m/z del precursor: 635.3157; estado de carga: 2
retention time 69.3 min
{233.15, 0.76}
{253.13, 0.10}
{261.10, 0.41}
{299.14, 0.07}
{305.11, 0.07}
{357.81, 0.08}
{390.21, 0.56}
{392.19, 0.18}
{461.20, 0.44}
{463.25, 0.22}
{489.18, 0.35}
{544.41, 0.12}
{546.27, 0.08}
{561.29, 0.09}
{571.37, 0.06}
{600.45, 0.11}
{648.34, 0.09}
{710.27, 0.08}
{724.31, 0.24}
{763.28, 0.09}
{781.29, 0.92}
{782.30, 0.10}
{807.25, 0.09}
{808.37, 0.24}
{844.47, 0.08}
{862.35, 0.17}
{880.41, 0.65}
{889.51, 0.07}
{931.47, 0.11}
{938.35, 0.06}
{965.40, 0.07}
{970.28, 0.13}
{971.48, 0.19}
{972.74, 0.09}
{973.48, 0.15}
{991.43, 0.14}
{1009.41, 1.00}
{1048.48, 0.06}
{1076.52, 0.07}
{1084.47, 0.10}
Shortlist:
#1 FIEVGTC[Carbamidomethyl]ASTGK - near certain
Mods: carbamidomethylation on C7
Molecular formula: C54H88N14O19S
Matched intensity: 76%
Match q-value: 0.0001
Observed mass: 1268.617 Da
Stretches of unproven order: F1-I2, T6-C7, T10-K12
Identified fragments:
mz,ion
233.15,a2
261.10,b2
305.11,y3
390.21,b3
392.19,y4
461.20,a4
463.25,y5
489.18,b4
546.27,b5
724.31,y7
763.28,y8-18
781.29,y8
782.30,y8 iso1
807.25,b7
862.35,y9-18
880.41,y9
965.40,b9
991.43,y10-18
1009.41,y10
1048.48,b10-18

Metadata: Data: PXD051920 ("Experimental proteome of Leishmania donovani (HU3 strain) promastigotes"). Sample from Leishmania donovani. The sample: strain: HU3; material: promastigote cells; time: mid-logarithmic growth phase; medium: RPMI with 10% fetal bovine serum and hemin. The proteins underwent trypsin digestion. Spectra were acquired on LTQ Orbitrap Velos. Fragments were measured at unit resolution, so match them within 0.5 m/z.